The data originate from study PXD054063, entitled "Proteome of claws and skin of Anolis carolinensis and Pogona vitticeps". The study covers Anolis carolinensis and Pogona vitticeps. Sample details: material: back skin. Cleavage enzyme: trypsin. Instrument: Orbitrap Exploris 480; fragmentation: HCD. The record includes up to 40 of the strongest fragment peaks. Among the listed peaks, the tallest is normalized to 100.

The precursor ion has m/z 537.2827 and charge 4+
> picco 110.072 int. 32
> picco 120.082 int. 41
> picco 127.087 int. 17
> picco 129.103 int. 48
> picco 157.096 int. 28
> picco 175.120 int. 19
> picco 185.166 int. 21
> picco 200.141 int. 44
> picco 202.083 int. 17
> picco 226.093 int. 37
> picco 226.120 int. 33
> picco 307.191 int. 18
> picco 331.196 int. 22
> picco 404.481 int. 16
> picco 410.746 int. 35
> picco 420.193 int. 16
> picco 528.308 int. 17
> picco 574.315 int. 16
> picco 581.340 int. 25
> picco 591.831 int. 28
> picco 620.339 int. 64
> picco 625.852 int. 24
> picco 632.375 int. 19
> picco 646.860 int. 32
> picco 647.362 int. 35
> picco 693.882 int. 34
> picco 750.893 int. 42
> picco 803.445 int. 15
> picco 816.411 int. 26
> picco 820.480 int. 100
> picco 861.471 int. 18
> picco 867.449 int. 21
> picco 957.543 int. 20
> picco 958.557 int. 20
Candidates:
- VSNLTMNFGPQHPAAHGVLR (fairly confident)
Modified residues: none | Calculated mass: 2145.0902 Da | Precursor error: +5.4 ppm | Intensity explained: 58% | Bond coverage: 8 of 19 | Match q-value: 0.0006 | From protein: NADH dehydrogenase [ubiquinone] iron-sulfur protein 2, mitochondrial (NDUFS2, A0A6J0TWV7) | Position in protein: 87-106 | Species: Pogona vitticeps | Neutral mass: 2145.102 Da
Marked peaks:
110.07,imm H
120.08,imm F
129.10,int. GV-CO
157.10,int. GV
175.12,y1
202.08,int. SN
226.12,int. PQ
410.75,y8 2+
591.83,y11 2+
620.34,y12 2+
693.88,y13 2+
750.89,y14 2+
803.45,y8-NH3
816.41,y15 2+
820.48,y8
957.54,y9